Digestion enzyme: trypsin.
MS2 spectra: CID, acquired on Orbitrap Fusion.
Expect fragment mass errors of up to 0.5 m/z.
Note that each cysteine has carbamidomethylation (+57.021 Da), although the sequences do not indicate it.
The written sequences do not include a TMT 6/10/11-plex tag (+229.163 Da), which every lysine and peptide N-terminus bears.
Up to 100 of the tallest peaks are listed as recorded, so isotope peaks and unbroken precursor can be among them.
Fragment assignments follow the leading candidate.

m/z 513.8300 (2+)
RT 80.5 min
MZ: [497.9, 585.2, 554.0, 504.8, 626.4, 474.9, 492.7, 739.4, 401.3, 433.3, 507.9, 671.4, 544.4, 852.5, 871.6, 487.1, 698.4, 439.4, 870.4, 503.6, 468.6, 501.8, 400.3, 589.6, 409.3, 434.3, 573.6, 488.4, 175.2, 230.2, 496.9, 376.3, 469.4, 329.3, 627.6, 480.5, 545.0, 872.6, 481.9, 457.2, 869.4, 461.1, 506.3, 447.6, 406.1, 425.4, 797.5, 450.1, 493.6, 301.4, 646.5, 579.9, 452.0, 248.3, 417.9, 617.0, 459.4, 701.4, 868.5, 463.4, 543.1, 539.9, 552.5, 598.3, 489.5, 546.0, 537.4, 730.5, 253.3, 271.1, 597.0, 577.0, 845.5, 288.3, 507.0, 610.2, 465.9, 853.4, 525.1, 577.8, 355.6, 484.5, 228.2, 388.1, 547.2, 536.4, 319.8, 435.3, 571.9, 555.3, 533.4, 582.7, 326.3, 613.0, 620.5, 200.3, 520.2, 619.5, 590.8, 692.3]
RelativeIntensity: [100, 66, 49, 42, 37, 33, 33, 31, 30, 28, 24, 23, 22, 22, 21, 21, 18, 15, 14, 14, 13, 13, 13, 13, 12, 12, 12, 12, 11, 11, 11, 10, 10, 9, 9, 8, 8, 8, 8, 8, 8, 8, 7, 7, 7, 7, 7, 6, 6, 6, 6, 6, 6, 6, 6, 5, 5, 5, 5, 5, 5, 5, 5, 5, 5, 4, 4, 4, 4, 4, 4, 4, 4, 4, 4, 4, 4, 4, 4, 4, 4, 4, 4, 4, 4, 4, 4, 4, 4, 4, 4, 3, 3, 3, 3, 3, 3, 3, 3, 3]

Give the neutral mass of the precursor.
(m/z − 1.00728) × 2 = 1025.645 Da.

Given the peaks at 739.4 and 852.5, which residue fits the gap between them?
Taking the difference yields 113.1, in agreement with leucine or isoleucine (L/I), residue mass 113.1.

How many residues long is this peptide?
It has 7 residues.

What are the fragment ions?
175.2 [y1], 401.3 [y3], 698.4 [y6], 329.3 [b1], 400.3 [b2], 626.4 [b4], 739.4 [b5], 852.5 [b6], 271.1 [y2-NH3], 504.8 [precursor-H2O 2+], 853.4 [b6 isotope]

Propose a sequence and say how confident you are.
- VAPELIR | 0.95